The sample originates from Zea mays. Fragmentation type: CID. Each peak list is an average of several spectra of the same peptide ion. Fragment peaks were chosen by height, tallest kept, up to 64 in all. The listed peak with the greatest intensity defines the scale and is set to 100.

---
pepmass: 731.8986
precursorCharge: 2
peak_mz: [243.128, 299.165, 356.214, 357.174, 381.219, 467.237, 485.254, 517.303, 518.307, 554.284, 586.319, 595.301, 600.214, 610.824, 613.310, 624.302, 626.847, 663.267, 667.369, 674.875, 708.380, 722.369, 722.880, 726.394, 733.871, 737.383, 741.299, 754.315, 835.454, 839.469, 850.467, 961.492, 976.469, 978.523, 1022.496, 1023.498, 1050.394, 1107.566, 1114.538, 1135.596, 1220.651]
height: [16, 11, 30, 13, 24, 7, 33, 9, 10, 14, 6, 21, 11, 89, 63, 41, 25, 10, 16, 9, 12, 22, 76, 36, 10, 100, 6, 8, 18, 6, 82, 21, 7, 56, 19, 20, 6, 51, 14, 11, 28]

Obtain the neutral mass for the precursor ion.
Neutral mass = 2 × (m/z − 1.00728) = 1461.783 Da.

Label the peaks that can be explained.
381.219: y3, 624.302: y5, 737.383: y6, 850.467: y7, 978.523: y8, 1107.566: y9, 554.284: y9(2+), 1220.651: y10, 610.824: y10(2+), 667.369: y11(2+), 243.128: b2, 356.214: b3, 485.254: b4, 613.310: b5, 726.394: b6, 839.469: b7, 961.492: y8-NH3, 595.301: b5-H2O, 708.380: b6-H2O, 722.880: precursor-H2O(2+), 357.174: LQD internal

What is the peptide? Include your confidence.
EILEQILQDHPK
Reliability: high

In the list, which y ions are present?
y3, y5, y6, y7, y8, y9, y10 and y11.

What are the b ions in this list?
b2, b3, b4, b5, b6 and b7.

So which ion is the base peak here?
The peak at m/z 737.383 comes from y6, that is, the last 6 residues (LQDHPK), charge 1+.